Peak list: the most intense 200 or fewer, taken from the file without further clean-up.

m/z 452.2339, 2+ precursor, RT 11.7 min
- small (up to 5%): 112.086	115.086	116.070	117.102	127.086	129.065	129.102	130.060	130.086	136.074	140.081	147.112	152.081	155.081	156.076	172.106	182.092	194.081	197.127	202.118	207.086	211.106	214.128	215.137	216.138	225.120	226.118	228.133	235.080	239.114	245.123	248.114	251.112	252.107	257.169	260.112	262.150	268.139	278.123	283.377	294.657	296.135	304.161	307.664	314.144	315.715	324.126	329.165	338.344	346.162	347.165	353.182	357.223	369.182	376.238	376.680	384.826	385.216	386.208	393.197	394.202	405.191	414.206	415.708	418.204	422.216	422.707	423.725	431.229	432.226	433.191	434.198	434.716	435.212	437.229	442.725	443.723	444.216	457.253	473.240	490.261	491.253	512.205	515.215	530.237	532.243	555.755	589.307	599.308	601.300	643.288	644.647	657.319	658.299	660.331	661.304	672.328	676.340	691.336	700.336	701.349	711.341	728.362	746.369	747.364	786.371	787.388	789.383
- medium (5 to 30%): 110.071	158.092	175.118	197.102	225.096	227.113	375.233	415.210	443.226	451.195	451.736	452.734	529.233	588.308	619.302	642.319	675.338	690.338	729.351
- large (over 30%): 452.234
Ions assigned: imm(R-NH3) 112.086; y1-NH3 158.092; y1 175.118; b2-NH3 197.102; b2 214.128; y2-NH3 245.123; a3 257.169; y2 262.150; b3-NH3 268.139; y3-H2O 357.223; y3 375.233; y3 isotope 376.238; b4 414.206; y7-NH3 2+ 415.210; y7-NH3 2+ isotope 415.708; y7 2+ 423.725; parent-H2O 2+ 443.226; parent-NH3 2+ 443.723; parent 2+ 452.234; parent 2+ isotope 452.734; y4-NH3 473.240; y4 490.261; b5-NH3 512.205; b5 529.233; b5 isotope 530.237; y5-H2O 601.300; y5 619.302; b6 642.319; y6-H2O 672.328; y6 690.338; y6 isotope 691.336; a7 701.349; b7-H2O 711.341; b7 729.351
Call: GRAEDLSR
Match confidence: 0.99
Lower-ranked matches: nothing close
Calculated monoisotopic mass: 902.4570 Da
Precursor mass error: -4.1 ppm
Explained intensity: 59%
Backbone bonds with an ion: 7 of 7
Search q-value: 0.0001
Organism: Homo sapiens

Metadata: The sample material stems from Homo sapiens. Sample details: strain: A549; material: cell lysate immunoprecipitate; extract: anti-FLAG immunoprecipitation. Proteins were digested with trypsin. Fragmentation by HCD; spectra measured on Orbitrap Exploris 480.